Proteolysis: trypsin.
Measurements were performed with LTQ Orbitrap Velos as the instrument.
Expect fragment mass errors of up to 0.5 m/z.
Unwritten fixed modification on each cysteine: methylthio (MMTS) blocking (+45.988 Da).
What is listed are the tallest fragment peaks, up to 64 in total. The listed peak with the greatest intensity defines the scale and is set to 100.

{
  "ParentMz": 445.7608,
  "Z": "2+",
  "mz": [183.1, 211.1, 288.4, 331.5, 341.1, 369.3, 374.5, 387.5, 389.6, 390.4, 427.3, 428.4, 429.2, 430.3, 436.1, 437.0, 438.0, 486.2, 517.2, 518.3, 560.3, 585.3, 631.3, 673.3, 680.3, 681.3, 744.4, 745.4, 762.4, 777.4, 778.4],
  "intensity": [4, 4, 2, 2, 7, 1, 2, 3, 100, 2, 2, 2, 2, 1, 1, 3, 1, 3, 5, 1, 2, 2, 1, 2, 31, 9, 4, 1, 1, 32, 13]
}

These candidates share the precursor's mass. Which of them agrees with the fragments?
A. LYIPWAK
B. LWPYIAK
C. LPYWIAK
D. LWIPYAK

The answer is C, LPYWIAK. A count of matched b and y ions gives 5 for A, 6 for B, 11 for C and 4 for D.

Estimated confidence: very strong
Fragment ions:
517.2 y_4
680.3 y_5
777.4 y_6
389.6 y_6^2+
211.1 b_2
560.3 b_4
673.3 b_5
744.4 b_6
183.1 a_2
518.3 y_4 M+1
681.3 y_5 M+1
745.4 b_6 M+1
778.4 y_6 M+1